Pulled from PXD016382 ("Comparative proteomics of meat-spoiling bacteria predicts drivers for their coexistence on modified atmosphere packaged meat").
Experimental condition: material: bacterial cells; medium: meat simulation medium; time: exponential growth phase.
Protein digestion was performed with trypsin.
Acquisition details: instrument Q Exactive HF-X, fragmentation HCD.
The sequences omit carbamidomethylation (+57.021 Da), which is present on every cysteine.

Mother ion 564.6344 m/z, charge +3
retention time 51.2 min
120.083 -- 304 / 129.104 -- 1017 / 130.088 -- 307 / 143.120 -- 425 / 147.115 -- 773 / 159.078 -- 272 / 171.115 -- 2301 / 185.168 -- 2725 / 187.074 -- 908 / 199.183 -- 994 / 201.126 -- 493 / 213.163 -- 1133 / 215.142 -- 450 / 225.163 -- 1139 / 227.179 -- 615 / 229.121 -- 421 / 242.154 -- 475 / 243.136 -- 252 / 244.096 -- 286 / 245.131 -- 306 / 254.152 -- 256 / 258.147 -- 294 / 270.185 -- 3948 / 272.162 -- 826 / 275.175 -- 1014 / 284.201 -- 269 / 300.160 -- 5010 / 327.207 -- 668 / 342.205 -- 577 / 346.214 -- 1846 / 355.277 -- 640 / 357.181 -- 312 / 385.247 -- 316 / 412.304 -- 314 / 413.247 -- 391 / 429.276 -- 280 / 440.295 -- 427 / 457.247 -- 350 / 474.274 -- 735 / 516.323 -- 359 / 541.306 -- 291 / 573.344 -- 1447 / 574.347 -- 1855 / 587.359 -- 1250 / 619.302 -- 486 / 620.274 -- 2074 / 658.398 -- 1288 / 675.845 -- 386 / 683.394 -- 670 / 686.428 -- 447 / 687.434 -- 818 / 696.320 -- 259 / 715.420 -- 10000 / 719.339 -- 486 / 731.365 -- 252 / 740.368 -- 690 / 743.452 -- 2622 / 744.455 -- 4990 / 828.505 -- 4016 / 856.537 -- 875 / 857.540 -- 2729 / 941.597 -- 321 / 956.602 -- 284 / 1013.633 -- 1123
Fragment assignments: 620.274 = y5 | 719.339 = y6 +V | 619.302 = y11(2+) | 675.845 = y12(2+) +I | 740.368 = y13(2+) +E | 213.163 = b2 +LV | 342.205 = b3 +E | 731.365 = y13-18(2+) | 185.168 = a2 | 120.083 = imm. F
Peptide matches: {"LVEIAGDFKVPMGCR": "highly likely, 90%"}
Modified residues: only the fixed ones
Intensity explained: 12%
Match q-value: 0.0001
From protein: Anaerobic ribonucleoside-triphosphate reductase (nrdD, A0A291BWD3)
Location: 283-297
Organism: Brochothrix thermosphacta
Order not fixed by the main ion series: L1-V2, A5-K9, P11-R15
Likely interfering peptide: IGVIGLGGIAQK [z=2] - 147.115 = y1 | 171.115 = b2 | 270.185 = b3 | 275.175 = y2 | 346.214 = y3 | 440.295 = b5 | 516.323 = y5 | 573.344 = y6 | 686.428 = y7 | 743.452 = y8 | 856.537 = y9